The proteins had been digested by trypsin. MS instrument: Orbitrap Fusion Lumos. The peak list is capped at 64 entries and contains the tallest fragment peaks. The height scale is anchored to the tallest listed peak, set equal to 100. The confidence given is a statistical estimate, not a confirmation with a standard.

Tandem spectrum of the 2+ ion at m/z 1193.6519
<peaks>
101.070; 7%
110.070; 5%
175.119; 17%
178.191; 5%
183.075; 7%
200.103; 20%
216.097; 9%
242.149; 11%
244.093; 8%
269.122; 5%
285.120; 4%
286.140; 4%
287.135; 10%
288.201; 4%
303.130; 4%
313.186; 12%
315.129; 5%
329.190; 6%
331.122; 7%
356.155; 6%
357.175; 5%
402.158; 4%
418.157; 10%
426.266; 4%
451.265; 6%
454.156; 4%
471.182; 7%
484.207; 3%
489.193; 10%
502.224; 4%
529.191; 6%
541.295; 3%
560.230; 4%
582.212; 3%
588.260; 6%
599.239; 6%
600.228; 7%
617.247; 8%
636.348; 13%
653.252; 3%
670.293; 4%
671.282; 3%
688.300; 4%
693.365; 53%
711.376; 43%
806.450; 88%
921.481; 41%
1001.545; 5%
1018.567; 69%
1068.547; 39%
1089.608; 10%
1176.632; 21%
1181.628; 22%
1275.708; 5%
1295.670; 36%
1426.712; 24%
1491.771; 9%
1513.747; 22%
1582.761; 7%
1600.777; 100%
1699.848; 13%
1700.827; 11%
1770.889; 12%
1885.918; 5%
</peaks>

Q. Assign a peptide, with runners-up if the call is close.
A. LQALLQDLSEVSAPPLPPTSPGR
Assignment confidence: 99%
Other possibilities: nothing close

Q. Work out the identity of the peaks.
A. y8-H2O 806.45 | y10 1018.57 | y7-H2O 693.37 | y7 711.38 | y12 1176.63 | y1 175.12 | b3 313.19 | b2 242.15 | y11 1089.61 | y15 1491.77 | Q immonium 101.07 | y3 329.19 | y13 1275.71 | internal LQD 357.18 | y10-NH3 1001.55 | b4 426.27 | internal PTS 286.14

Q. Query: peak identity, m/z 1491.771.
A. The signal at m/z 1491.771 is annotated y15: the last 15 residues (SEVSAPPLPPTSPGR), charge 1+.

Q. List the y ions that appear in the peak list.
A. y1, y3, y7, y10, y11, y12, y13 and y15.

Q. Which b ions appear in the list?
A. b2, b3 and b4.

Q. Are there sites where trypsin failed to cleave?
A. Missed sites: 0.